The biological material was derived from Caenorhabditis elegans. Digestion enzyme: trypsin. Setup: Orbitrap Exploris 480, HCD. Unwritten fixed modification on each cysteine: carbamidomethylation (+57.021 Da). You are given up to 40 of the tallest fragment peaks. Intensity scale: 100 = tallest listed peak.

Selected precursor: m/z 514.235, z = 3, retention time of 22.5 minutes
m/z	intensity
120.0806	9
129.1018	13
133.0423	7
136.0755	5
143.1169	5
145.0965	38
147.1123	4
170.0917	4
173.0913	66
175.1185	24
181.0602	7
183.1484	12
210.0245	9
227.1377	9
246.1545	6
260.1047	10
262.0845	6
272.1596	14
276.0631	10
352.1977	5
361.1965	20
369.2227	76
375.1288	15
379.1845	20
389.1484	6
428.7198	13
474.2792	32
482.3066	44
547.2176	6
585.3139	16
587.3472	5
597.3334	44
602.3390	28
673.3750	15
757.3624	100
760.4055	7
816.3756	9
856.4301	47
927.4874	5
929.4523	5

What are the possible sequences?
NM(ox)M(ox)KDESAQLWR
ID confidence: confident
Other contenders: none close

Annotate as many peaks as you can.
175.12 y1, 260.10 b4-18^2+, 262.08 b2, 361.20 y2, 474.28 y3, 585.31 y4-17, 602.34 y4, 673.38 y5, 760.41 y6

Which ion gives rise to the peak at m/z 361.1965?
The peak at m/z 361.1965 is y2: the last 2 residues (WR), charge 1+.

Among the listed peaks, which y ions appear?
y1, y2, y3, y4, y5 and y6.